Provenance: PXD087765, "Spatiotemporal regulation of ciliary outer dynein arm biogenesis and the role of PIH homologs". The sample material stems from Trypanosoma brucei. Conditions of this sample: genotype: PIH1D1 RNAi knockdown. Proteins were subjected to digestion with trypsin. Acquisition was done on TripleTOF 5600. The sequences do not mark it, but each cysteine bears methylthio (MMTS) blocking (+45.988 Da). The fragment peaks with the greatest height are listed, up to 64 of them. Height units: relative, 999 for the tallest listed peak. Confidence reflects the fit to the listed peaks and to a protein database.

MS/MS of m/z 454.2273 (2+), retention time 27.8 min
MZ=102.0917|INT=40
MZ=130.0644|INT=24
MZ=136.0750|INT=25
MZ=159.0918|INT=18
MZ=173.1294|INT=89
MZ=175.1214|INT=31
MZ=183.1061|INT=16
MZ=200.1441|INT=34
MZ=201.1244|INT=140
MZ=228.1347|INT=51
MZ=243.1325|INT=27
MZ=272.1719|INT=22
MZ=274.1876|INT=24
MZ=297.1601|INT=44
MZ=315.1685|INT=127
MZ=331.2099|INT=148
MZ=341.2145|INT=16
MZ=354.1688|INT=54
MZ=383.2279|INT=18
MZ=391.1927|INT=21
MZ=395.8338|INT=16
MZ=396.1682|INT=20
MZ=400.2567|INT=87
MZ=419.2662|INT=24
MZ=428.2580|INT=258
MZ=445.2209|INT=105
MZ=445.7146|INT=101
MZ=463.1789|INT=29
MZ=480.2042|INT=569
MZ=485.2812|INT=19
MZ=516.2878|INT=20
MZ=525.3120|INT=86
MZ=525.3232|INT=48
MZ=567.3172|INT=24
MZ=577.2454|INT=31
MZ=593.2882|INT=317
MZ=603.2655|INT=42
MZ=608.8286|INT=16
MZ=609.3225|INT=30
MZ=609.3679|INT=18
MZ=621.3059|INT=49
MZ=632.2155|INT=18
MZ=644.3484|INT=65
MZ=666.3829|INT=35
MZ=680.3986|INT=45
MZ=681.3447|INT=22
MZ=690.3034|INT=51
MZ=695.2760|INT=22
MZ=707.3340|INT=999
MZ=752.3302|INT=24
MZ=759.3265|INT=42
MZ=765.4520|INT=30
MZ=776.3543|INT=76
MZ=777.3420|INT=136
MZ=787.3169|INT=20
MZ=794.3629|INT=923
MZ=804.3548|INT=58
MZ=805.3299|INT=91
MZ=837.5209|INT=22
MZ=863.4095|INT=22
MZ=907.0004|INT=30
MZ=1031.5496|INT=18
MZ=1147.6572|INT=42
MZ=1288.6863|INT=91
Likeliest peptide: LSNLCGVR
Est. probability: 99%
PTMs: only the fixed ones | Chemical formula: C36H66N12O11S2 | Calculated monoisotopic mass: 906.4415 Da | Precursor error: -1.6 ppm | Share of listed intensity explained: 76% | Cleavages seen: 7 of 7
Assignments:
MZ=102.0917|INT=40 (n/a)
MZ=130.0644|INT=24 (n/a)
MZ=136.0750|INT=25 (n/a)
MZ=159.0918|INT=18 (n/a)
MZ=173.1294|INT=89 (a2)
MZ=175.1214|INT=31 (y1)
MZ=183.1061|INT=16 (n/a)
MZ=200.1441|INT=34 (internal NL-CO)
MZ=201.1244|INT=140 (b2)
MZ=228.1347|INT=51 (internal NL)
MZ=243.1325|INT=27 (n/a)
MZ=272.1719|INT=22 (n/a)
MZ=274.1876|INT=24 (y2)
MZ=297.1601|INT=44 (n/a)
MZ=315.1685|INT=127 (b3)
MZ=331.2099|INT=148 (y3)
MZ=341.2145|INT=16 (n/a)
MZ=354.1688|INT=54 (y6++)
MZ=383.2279|INT=18 (n/a)
MZ=391.1927|INT=21 (n/a)
MZ=395.8338|INT=16 (n/a)
MZ=396.1682|INT=20 (n/a)
MZ=400.2567|INT=87 (a4)
MZ=419.2662|INT=24 (n/a)
MZ=428.2580|INT=258 (b4)
MZ=445.2209|INT=105 (precursor-H2O++)
MZ=445.7146|INT=101 (precursor-NH3++)
MZ=463.1789|INT=29 (y4-NH3)
MZ=480.2042|INT=569 (y4)
MZ=485.2812|INT=19 (n/a)
MZ=516.2878|INT=20 (n/a)
MZ=525.3120|INT=86 (n/a)
MZ=525.3232|INT=48 (n/a)
MZ=567.3172|INT=24 (n/a)
MZ=577.2454|INT=31 (b5)
MZ=593.2882|INT=317 (y5)
MZ=603.2655|INT=42 (n/a)
MZ=608.8286|INT=16 (n/a)
MZ=609.3225|INT=30 (n/a)
MZ=609.3679|INT=18 (n/a)
MZ=621.3059|INT=49 (n/a)
MZ=632.2155|INT=18 (n/a)
MZ=644.3484|INT=65 (n/a)
MZ=666.3829|INT=35 (n/a)
MZ=680.3986|INT=45 (n/a)
MZ=681.3447|INT=22 (n/a)
MZ=690.3034|INT=51 (y6-NH3)
MZ=695.2760|INT=22 (n/a)
MZ=707.3340|INT=999 (y6)
MZ=752.3302|INT=24 (n/a)
MZ=759.3265|INT=42 (n/a)
MZ=765.4520|INT=30 (n/a)
MZ=776.3543|INT=76 (y7-H2O)
MZ=777.3420|INT=136 (y7-NH3)
MZ=787.3169|INT=20 (n/a)
MZ=794.3629|INT=923 (y7)
MZ=804.3548|INT=58 (n/a)
MZ=805.3299|INT=91 (n/a)
MZ=837.5209|INT=22 (n/a)
MZ=863.4095|INT=22 (n/a)
MZ=907.0004|INT=30 (n/a)
MZ=1031.5496|INT=18 (n/a)
MZ=1147.6572|INT=42 (n/a)
MZ=1288.6863|INT=91 (n/a)